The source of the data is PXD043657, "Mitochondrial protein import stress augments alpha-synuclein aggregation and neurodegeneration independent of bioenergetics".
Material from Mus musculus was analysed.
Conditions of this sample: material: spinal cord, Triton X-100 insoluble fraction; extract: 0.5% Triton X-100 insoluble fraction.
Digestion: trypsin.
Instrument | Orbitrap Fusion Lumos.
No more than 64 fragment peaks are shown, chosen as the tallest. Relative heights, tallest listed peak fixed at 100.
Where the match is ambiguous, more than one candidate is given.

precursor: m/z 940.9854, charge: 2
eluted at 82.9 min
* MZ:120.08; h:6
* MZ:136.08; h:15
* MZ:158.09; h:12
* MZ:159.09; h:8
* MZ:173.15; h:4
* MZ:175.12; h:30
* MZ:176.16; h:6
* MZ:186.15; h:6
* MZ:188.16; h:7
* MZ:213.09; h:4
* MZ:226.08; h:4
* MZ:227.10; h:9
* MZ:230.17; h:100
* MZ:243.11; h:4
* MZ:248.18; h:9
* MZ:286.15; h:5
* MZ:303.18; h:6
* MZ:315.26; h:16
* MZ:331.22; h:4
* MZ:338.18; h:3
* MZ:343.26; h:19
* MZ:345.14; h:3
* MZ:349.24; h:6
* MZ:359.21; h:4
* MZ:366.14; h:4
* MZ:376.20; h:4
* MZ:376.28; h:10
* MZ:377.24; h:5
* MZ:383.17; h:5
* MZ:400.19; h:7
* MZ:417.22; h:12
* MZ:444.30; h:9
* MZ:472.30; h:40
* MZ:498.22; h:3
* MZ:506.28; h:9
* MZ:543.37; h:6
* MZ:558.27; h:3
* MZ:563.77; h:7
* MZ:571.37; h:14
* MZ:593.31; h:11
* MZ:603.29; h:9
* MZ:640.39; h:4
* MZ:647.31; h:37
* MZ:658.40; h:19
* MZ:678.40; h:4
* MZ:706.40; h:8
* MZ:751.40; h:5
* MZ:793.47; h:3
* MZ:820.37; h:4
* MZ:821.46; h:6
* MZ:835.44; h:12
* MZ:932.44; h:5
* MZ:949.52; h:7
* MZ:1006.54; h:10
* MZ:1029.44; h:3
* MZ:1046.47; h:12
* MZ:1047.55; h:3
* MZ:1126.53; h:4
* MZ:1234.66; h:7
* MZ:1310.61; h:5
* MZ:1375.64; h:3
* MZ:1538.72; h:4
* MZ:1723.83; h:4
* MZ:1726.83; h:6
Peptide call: (tmt)-LEVSYQGLDTENQR
Reliability: almost certain
Other contenders: none
Calculated mass: 1879.9479 Da
Intensity explained: 66%
Cleavages seen: 11 of 13
From protein: Girdin (Ccdc88a, Q5SNZ0)
Identified fragments: 136.08 is imm(Y) | 158.09 is y1-NH3 | 175.12 is y1 | 230.17 is whole tag | 243.11 is internal-NQ | 286.15 is y2-NH3 | 303.18 is y2 | 315.26 is a1 | 343.26 is b1 | 345.14 is internal-TEN | 400.19 is y3-NH3 | 417.22 is y3 | 444.30 is a2 | 472.30 is b2 | 543.37 is a3 | 571.37 is b3 | 603.29 is y10-H2O++ | 640.39 is b4-H2O | 647.31 is y5 | 658.40 is b4 | 793.47 is a5 | 821.46 is b5 | 932.44 is y8 | 949.52 is b6 | 1006.54 is b7 | 1234.66 is b9 | 1310.61 is y11 | 1538.72 is y13
Likely also present: (tmt)-FESLEPEMNNQASR, charge 2, m/z 940.96; its peaks: 506.28 is b2 | 593.31 is b3 | 706.40 is b4 | 820.37 is y7 | 835.44 is b5 | 1046.47 is y9 | 1375.64 is y12